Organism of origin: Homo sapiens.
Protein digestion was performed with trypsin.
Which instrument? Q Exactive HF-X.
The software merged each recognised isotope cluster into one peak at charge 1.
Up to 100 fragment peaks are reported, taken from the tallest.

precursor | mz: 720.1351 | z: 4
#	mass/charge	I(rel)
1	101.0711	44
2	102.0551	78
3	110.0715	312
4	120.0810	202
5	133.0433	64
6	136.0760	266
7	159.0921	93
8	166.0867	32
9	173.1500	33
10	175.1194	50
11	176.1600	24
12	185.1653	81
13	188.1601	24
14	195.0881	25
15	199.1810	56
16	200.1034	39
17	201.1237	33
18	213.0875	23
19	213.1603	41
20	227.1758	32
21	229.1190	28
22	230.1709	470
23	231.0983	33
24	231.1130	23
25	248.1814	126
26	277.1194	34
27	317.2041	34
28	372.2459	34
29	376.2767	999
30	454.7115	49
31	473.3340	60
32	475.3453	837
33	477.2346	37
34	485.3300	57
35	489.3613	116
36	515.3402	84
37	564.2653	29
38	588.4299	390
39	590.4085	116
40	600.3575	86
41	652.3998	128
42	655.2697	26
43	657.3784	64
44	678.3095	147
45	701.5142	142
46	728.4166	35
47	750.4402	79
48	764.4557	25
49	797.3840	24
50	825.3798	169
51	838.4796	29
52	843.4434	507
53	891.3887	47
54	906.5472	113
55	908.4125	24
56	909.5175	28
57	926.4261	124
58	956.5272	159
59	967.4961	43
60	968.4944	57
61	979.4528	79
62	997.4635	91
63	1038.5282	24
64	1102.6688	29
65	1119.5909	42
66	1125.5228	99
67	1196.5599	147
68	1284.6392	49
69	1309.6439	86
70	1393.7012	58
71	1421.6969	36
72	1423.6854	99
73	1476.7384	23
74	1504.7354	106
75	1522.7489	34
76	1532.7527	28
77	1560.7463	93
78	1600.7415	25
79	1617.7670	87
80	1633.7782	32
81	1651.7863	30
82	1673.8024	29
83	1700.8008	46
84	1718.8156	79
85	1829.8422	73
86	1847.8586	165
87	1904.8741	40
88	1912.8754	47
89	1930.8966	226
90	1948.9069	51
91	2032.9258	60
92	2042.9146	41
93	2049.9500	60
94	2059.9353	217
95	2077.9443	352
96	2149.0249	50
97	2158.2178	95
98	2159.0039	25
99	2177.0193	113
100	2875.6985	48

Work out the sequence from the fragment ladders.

The neutral mass of the precursor (m/z 720.1351, 4+) is 2876.511 Da.

Reading the y ions from the C-terminus, with water plus a proton (19.018) as the start:
y1 376.2767: +357.2589 = K(+229.16)
y2 475.3453: +99.0686 = V
y3 588.4299: +113.0846 = L/I
y4 701.5142: +113.0843 = L/I
Subtract the last y ion from the whole peptide (MH+): 2176.00 = residues not identified by this step

In the b series, reading runs from the N-terminus and begins at a proton (1.007):
b1 317.2041: +316.1968 = S with the terminal +229.16
b2 477.2346: +160.0305 = C(+57.02)
b3 564.2653: +87.0307 = S
b4 678.3095: +114.0442 = N
b5 825.3798: +147.0703 = F
b6 926.4261: +101.0463 = T
b7 997.4635: +71.0374 = A
b8 1125.5228: +128.0593 = Q
b9 1196.5599: +71.0371 = A
b10 1309.6439: +113.0840 = L/I
b11 1423.6854: +114.0415 = N
b12 1560.7463: +137.0609 = H
b13 1617.7670: +57.0207 = G
b14 1718.8156: +101.0486 = T
b15 1847.8586: +129.0430 = E
b16 1948.9069: +101.0483 = T
b17 2077.9443: +129.0374 = E
b18 2177.0193: +99.0750 = V

Matched peptide: (+229.16)-SC(+57.02)SNFTAQALNHGTETEVLLVK(+229.16). Calculated mass: 2876.511 Da. The ladders do not distinguish L from I.

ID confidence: 0.99
Ion assignments: Q immonium = 101.0711, E immonium = 102.0551, H immonium = 110.0715, F immonium = 120.0810, C(cam) immonium = 133.0433, int(VL-CO) = 185.1653, int(HG) = 195.0881, int(LL-CO) = 199.1810, int(AQ) = 200.1034, int(EV-CO) = 201.1237, int(TE-H2O) = 213.0875, int(VL) = 213.1603, int(LL) = 227.1758, int(EV) = 229.1190, tag ion = 230.1709, int(TE) = 231.0983, b1+ = 317.2041, y1+ = 376.2767, y2+ = 475.3453, b2+ = 477.2346, b3+ = 564.2653, y3+ = 588.4299, b4+ = 678.3095, y4+ = 701.5142, a5+ = 797.3840, b5+ = 825.3798, b6-H2O+ = 908.4125, b6+ = 926.4261, b7-H2O+ = 979.4528, b7+ = 997.4635, b8+ = 1125.5228, b9+ = 1196.5599, b10+ = 1309.6439, b11+ = 1423.6854, a12+ = 1532.7527, b12+ = 1560.7463, b13-NH3+ = 1600.7415, b13+ = 1617.7670, b14-H2O+ = 1700.8008, b14+ = 1718.8156, b15-H2O+ = 1829.8422, b15+ = 1847.8586, b16-H2O+ = 1930.8966, b16+ = 1948.9069, a17+ = 2049.9500, b17-H2O+ = 2059.9353, b17+ = 2077.9443, a18+ = 2149.0249, b18-H2O+ = 2159.0039, b18+ = 2177.0193